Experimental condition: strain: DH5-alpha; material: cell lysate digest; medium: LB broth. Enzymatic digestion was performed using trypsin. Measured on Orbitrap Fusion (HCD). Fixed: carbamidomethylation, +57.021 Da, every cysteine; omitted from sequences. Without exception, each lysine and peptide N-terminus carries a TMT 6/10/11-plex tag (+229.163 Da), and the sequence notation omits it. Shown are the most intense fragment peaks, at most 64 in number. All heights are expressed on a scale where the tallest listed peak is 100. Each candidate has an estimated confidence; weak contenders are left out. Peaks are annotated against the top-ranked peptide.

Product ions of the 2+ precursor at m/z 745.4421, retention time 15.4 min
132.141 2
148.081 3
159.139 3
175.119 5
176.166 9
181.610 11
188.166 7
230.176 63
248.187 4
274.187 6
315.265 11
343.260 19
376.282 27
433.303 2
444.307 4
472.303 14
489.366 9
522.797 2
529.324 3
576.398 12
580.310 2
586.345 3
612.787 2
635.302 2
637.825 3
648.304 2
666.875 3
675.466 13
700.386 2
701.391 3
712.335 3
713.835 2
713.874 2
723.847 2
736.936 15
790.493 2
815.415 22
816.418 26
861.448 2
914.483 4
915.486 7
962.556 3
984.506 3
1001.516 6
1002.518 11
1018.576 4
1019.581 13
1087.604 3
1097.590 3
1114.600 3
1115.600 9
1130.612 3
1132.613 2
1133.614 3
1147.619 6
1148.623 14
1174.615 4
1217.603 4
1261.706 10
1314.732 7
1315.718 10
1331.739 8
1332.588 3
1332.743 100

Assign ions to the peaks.
a1 at 315.265, b1 at 343.260, y1 at 376.282, a2 at 444.307, b2 at 472.303, y2 at 489.366, b3 at 529.324, y3 at 576.398, b4 at 586.345, y4 at 675.466, b5 at 700.386, precursor-NH3 2+ at 736.936, y5 at 790.493, b6 at 815.415, b7 at 914.483, b8-NH3 at 984.506, b8 at 1001.516, y8 at 1018.576, b9-NH3 at 1097.590, b9 at 1114.600, y9-NH3 at 1130.612, y9 at 1147.619

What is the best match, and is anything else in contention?
LEGGNDVSLK
Chance of being right: 0.99
Could also be: -